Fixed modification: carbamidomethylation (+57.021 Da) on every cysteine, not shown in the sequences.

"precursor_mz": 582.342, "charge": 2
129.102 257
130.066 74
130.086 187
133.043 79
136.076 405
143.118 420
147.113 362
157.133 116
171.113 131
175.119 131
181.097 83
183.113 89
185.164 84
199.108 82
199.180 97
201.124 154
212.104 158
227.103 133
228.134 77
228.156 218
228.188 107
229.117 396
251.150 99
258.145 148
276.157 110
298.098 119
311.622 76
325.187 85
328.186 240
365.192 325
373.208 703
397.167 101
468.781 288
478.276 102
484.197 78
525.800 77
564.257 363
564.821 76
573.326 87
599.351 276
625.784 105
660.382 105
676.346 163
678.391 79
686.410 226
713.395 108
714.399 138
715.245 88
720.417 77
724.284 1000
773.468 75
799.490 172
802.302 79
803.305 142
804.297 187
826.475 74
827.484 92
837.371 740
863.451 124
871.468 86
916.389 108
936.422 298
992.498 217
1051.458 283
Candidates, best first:
1) LNHLLSIPEK (99%)
PTMs: none | Chemical formula: C53H90N14O15 | Calculated mass: 1162.6710 Da | Explained intensity: 28% | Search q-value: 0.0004 | Neutral mass: 1162.669 Da
Interpreted peaks: {"373.208": "y3", "147.113": "y1", "365.192": "b3", "468.781": "y8^2", "129.102": "y1-18", "686.410": "y6", "130.086": "y1-17", "799.490": "y7", "258.145": "y2-18", "276.157": "y2", "660.382": "b6-18", "478.276": "b4", "573.326": "y5", "678.391": "b6", "525.800": "y9^2", "228.134": "b2", "773.468": "b7-18"}
Likely also present: LDVLCTQCR (2+), giving y1 175.119, b2 229.117, b3 328.186, y4 564.257, y5 724.284, y6 837.371, y8 1051.458

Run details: Sample: Equus caballus. The protease used was trypsin. The fragmentation method was HCD, and the measurements were made on Q Exactive HF.